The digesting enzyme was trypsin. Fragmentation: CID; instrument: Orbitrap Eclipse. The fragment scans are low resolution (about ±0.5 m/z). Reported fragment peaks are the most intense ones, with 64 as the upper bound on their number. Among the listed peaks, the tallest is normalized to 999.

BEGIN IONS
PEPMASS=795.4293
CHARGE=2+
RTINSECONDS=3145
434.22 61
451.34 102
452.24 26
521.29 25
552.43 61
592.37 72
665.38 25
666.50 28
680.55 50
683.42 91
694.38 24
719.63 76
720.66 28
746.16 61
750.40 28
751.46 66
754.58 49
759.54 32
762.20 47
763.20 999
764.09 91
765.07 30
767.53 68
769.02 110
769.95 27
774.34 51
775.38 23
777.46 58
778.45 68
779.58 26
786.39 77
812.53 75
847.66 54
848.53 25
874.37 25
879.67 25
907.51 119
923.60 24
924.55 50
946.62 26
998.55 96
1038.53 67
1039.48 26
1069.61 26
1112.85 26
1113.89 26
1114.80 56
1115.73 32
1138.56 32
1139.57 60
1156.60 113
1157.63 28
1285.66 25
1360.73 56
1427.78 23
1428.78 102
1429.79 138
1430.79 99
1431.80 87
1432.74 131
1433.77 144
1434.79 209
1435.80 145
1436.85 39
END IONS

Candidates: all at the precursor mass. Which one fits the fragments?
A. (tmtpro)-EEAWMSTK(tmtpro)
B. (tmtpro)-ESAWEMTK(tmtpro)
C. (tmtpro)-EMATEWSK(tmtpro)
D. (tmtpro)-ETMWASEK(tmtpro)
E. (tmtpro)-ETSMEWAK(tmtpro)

Option B, (tmtpro)-ESAWEMTK(tmtpro).

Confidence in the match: 0.99
Matched peaks: [(451.34, "y1"), (552.43, "y2"), (683.42, "y3"), (812.53, "y4"), (998.55, "y5"), (1069.61, "y6"), (1156.60, "y7"), (434.22, "b1"), (521.29, "b2"), (592.37, "b3"), (778.45, "b4"), (907.51, "b5"), (1038.53, "b6"), (665.38, "y3-H2O"), (666.50, "y3-NH3"), (1138.56, "y7-H2O"), (750.40, "a4"), (452.24, "y1 isotope"), (779.58, "b4 isotope"), (1039.48, "b6 isotope"), (1157.63, "y7 isotope")]